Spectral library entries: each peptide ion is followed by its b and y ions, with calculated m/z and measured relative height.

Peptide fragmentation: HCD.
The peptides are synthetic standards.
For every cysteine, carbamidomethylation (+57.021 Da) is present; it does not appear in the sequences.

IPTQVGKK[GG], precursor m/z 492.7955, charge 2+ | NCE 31
211.144 100 = b2
261.156 110 = y1
312.192 30 = b3
337.203 20 = y5++
387.727 40 = y6++
389.251 70 = y2
436.253 1000 = y7++
440.250 30 = b4
446.272 260 = y3
539.319 20 = b5
545.341 260 = y4
673.399 180 = y5
724.435 10 = b7
774.447 420 = y6
871.500 230 = y7

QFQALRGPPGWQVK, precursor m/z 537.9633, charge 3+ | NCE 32
147.113 440 = y1
246.181 260 = y2
276.134 160 = b2
357.700 30 = y6++
374.240 70 = y3
404.193 20 = b3
406.227 80 = y7++
512.788 250 = y9++
526.785 10 = b10++
560.319 60 = y4
569.330 400 = y10++
588.314 20 = b5
604.849 1000 = y11++
617.341 140 = y5
619.825 120 = b11++
668.878 710 = y12++
714.393 500 = y6
733.389 30 = b13++
742.412 210 = y13++
801.437 20 = b7
811.446 70 = y7
868.468 100 = y8
1238.643 30 = b11

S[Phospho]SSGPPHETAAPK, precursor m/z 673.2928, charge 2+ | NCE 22
244.166 1000 = y2
255.038 60 = b2
315.203 210 = y3
342.070 80 = b3
386.240 80 = y4
399.091 110 = b4
474.251 870 = y9++
487.287 180 = y5
502.762 910 = y10++
546.278 870 = y11++
589.794 820 = y12++
730.256 90 = b7
753.389 60 = y7
850.442 130 = y8
859.298 130 = b8
947.495 330 = y9
1031.383 150 = b10
1102.420 830 = b11

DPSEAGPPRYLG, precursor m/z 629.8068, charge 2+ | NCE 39
189.123 20 = y2
213.087 390 = b2
300.119 340 = b3
351.700 80 = y6++
429.162 140 = b4
454.217 20 = b9++
500.199 80 = b5
508.288 90 = y4
557.220 50 = b6
572.293 30 = y11++
605.341 210 = y5
702.393 610 = y6
759.415 1000 = y7
830.452 990 = y8
907.427 10 = b9
959.495 280 = y9
1046.526 380 = y10

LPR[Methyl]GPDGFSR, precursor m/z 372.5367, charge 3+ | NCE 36
175.119 400 = y1
262.151 310 = y2
339.664 20 = y6++
381.261 10 = b3
409.219 100 = y3
438.282 30 = b4
453.233 120 = y8++
466.241 1000 = y4
501.759 970 = y9++
581.268 170 = y5
650.362 20 = b6
678.321 120 = y6
735.342 520 = y7

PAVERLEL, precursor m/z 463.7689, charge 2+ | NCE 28
132.102 70 = y1
169.097 430 = b2
268.166 60 = b3
277.158 20 = b5++
333.700 20 = b6++
397.208 20 = b4
398.222 250 = b7++
530.330 60 = y4
553.309 20 = b5
659.372 280 = y5
666.393 40 = b6
758.441 980 = y6
795.436 90 = b7
829.478 1000 = y7

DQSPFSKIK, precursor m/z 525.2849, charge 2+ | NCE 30
147.113 160 = y1
244.093 930 = b2
260.197 60 = y2
331.125 250 = b3
360.226 160 = y6++
388.292 40 = y3
403.742 140 = y7++
467.771 80 = y8++
475.324 100 = y4
622.392 90 = y5
662.278 10 = b6
719.445 1000 = y6
806.477 910 = y7
903.457 70 = b8

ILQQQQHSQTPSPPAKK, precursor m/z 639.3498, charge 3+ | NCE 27
147.113 70 = y1
227.175 440 = b2
275.208 40 = y2
346.245 20 = y3
355.234 100 = b3
362.721 210 = y7++
413.245 40 = y8++
443.298 40 = y4
482.254 20 = b8++
483.293 40 = b4
520.790 20 = y10++
540.350 250 = y5
546.283 70 = b9++
589.320 100 = y11++
596.807 140 = b10++
611.351 40 = b5
627.382 50 = y6
645.333 60 = b11++
653.349 70 = y12++
688.849 20 = b12++
717.378 170 = y13++
724.435 550 = y7
739.410 20 = b6
781.408 460 = y14++
825.483 120 = y8
845.437 1000 = y15++
876.469 20 = b7
885.468 20 = b16++
901.979 370 = y16++
953.541 30 = y9
963.501 20 = b8
1040.573 40 = y10
1091.559 20 = b9
1177.632 30 = y11
1192.607 50 = b10
1376.692 20 = b12

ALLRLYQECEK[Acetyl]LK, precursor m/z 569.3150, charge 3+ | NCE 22
147.113 30 = y1
185.128 150 = b2
260.197 10 = y2
284.202 10 = b5++
360.191 40 = y5++
365.734 30 = b6++
424.713 30 = y6++
429.763 140 = b7++
430.302 30 = y3
454.314 10 = b4
488.742 40 = y7++
494.285 90 = b8++
559.345 80 = y4
567.398 50 = b5
570.274 30 = y8++
574.300 10 = b9++
704.866 120 = y10++
719.376 210 = y5
723.874 70 = b11++
730.461 100 = b6
761.408 1000 = y11++
780.416 10 = b12++
817.950 80 = y12++
848.418 250 = y6
858.520 80 = b7
976.477 60 = y7
987.562 50 = b8
1139.540 10 = y8

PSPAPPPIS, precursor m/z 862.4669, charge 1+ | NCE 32
185.092 20 = b2
282.145 40 = b3
316.187 80 = y3
353.182 60 = b4
413.239 410 = y4
450.235 90 = b5
510.292 1000 = y5
547.287 20 = b6
581.329 10 = y6
678.382 30 = y7
757.424 20 = b8